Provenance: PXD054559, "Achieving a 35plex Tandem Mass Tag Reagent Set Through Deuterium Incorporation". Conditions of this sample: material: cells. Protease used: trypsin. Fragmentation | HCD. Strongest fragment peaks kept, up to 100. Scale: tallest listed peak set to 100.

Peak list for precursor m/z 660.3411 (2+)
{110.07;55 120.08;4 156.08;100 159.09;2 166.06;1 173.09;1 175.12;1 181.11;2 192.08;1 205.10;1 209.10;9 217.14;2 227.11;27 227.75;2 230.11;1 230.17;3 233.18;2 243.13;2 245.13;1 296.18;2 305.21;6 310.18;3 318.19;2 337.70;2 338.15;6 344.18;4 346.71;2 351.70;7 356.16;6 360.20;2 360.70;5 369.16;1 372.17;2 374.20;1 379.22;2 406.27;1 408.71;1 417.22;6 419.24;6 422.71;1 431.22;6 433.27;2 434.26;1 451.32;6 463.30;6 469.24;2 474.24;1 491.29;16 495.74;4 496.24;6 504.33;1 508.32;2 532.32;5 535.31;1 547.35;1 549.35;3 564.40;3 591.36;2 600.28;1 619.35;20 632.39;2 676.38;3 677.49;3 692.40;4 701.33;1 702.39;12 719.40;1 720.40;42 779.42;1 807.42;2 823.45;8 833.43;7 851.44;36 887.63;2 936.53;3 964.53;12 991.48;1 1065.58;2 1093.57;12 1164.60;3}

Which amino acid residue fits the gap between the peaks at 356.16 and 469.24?
That is a gap of 113.08, so it matches leucine or isoleucine (L/I) (residue mass 113.08).

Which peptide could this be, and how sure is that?
1) (tmtpro)-WQTMIEAH [confident]

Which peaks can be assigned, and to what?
{"156.08": "y1", "227.11": "y2", "356.16": "y3", "469.24": "y4", "600.28": "y5", "701.33": "y6", "491.29": "b1", "619.35": "b2", "720.40": "b3", "851.44": "b4", "964.53": "b5", "1093.57": "b6", "1164.60": "b7", "209.10": "y2-H2O", "338.15": "y3-H2O", "702.39": "b3-H2O", "833.43": "b4-H2O", "463.30": "a1", "591.36": "a2", "692.40": "a3", "823.45": "a4", "936.53": "a5", "217.14": "int MI-CO", "230.11": "int QT", "243.13": "int IE", "245.13": "int MI", "474.24": "int QTMI", "110.07": "imm. H", "159.09": "imm. W", "305.21": "tag ion"}

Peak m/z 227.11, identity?
The ion y2 gives the peak at m/z 227.11; it corresponds to the last 2 residues (AH), charge 1+.

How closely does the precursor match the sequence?
Computed m/z 660.3405, giving +0.9 ppm error.

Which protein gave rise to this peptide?
Small ribosomal subunit protein eS1 (RPS3A, P61247), residues 117 to 124.

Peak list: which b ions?
b1, b2, b3, b4, b5, b6 and b7.